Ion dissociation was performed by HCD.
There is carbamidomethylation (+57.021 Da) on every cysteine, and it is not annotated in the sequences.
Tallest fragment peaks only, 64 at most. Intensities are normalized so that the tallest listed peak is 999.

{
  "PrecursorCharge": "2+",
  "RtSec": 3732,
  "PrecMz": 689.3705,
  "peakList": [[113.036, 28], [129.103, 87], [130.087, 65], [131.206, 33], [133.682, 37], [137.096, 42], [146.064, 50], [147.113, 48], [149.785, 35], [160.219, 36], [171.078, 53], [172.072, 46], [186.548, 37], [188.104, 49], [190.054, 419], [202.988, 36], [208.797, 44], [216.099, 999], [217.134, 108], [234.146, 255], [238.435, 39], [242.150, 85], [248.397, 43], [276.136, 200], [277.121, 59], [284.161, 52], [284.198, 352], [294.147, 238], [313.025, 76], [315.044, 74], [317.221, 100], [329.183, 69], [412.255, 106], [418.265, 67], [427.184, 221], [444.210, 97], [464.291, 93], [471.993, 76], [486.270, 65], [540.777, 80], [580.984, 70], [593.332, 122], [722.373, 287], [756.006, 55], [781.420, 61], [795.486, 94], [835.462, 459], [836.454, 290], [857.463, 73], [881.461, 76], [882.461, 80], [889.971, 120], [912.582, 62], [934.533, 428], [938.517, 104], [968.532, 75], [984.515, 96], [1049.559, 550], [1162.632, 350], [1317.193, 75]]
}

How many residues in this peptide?
A total of 12 residues.

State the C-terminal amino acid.
Lysine (K)

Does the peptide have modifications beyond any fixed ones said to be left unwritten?
The answer is no.

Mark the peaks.
129.103 = y1-H2O+; 130.087 = y1-NH3+; 147.113 = y1+; 188.104 = a2+; 216.099 = b2+; 277.121 = int. EF; 317.221 = y3+; 329.183 = b3+; 427.184 = b4-NH3+; 444.210 = b4+; 464.291 = y4+; 593.332 = y5+; 722.373 = y6+; 835.462 = y7+; 934.533 = y8+; 1049.559 = y9+; 1162.632 = y10+

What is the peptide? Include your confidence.
TNLDVLEEFGIK (0.99)

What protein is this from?
Dual specificity protein phosphatase 6 (DUSP6, Q16828), residues 223 to 234.

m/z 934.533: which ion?
What appears at m/z 934.533 is y8+, namely the last 8 residues (VLEEFGIK), charge 1+.